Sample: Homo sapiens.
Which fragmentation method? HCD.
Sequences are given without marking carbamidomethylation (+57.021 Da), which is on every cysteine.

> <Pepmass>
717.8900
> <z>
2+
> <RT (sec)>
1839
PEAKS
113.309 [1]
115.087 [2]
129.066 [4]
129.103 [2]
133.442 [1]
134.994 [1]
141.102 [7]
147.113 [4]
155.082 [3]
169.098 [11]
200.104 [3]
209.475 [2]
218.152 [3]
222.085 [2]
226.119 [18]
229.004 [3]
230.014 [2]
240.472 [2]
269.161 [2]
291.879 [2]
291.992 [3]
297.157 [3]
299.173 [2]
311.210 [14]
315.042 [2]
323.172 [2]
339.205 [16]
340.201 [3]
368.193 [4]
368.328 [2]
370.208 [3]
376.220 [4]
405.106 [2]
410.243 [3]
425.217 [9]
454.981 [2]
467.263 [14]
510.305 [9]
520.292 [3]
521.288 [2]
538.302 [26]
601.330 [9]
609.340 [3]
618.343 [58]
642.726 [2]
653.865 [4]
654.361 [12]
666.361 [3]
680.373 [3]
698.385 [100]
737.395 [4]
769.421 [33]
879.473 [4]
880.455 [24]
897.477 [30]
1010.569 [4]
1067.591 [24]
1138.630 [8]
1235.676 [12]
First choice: GAAPAGIQAPPQSAAK
Probability correct: 99%
PTMs: none
Formula: C62H103N19O20
Calculated monoisotopic mass: 1433.7627 Da
Precursor mass error: +1.9 ppm
Protein match: Apoptosis-associated speck-like protein containing a CARD (PYCARD, Q9ULZ3)
Protein's organism: Homo sapiens
Annotated peaks: 147.113 -> y1 +K | 218.152 -> y2 +A | 376.220 -> y4 +SA | 601.330 -> y6 +PQ | 698.385 -> y7 +P | 769.421 -> y8 +A | 897.477 -> y9 +Q | 1010.569 -> y10 +I | 1067.591 -> y11 +G | 1138.630 -> y12 +A | 1235.676 -> y13 +P | 618.343 -> y13(2+) | 653.865 -> y14(2+) +A | 129.066 -> b2 +GA | 200.104 -> b3 +A | 297.157 -> b4 +P | 368.193 -> b5 +A | 425.217 -> b6 +G | 538.302 -> b7 +I | 666.361 -> b8 +Q | 737.395 -> b9 +A | 129.103 -> y1-H2O | 680.373 -> y7-H2O | 879.473 -> y9-H2O | 880.455 -> y9-NH3 | 609.340 -> y13-H2O(2+) | 520.292 -> b7-H2O | 269.161 -> a4 | 340.201 -> a5 | 510.305 -> a7 | 141.102 -> int. AP-CO | 169.098 -> int. AP | 226.119 -> int. PQ | 299.173 -> int. GIQ | 323.172 -> int. PPQ | 339.205 -> int. PAGI | 370.208 -> int. AGIQ | 410.243 -> int. IQAP | 467.263 -> int. PAGIQ